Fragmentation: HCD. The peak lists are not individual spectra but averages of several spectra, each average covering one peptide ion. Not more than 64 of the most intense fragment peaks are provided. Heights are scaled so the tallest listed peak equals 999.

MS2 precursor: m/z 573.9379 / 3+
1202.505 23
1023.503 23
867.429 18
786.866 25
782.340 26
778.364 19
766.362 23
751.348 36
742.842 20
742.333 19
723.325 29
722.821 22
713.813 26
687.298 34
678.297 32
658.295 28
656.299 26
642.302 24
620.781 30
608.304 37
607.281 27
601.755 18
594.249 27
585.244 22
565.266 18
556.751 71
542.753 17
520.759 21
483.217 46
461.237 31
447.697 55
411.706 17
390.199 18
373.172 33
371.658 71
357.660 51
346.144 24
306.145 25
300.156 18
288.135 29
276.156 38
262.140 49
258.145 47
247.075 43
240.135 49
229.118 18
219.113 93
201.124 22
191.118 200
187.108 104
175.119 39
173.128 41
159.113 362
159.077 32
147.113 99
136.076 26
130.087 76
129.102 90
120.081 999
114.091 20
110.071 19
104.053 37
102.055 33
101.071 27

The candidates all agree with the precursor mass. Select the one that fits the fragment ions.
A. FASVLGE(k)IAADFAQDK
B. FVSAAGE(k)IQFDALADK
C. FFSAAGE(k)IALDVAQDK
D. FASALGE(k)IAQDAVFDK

A = FASVLGE(k)IAADFAQDK. Series b and y, matched ions: 13 for A, 6 for B, 5 for C and 7 for D.

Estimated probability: 99%
Peak labels: imm. Q = 101.071, imm. F = 120.081, y1-H2O = 129.102, y1-NH3 = 130.087, y1 = 147.113, AS internal = 159.077, SV-CO internal = 159.113, SV internal = 187.108, a2 = 191.118, b2 = 219.113, ASV-H2O internal = 240.135, ASV internal = 258.145, y2 = 262.140, b3-H2O = 288.135, b3 = 306.145, y3-NH3 = 373.172, y3 = 390.199, y4 = 461.237, y11²⁺ = 601.755, y5 = 608.304, y12²⁺ = 658.295, y6 = 723.325, y14-NH3²⁺ = 742.842, y14²⁺ = 751.348, y15-NH3²⁺ = 778.364, y15²⁺ = 786.866, y11 = 1202.505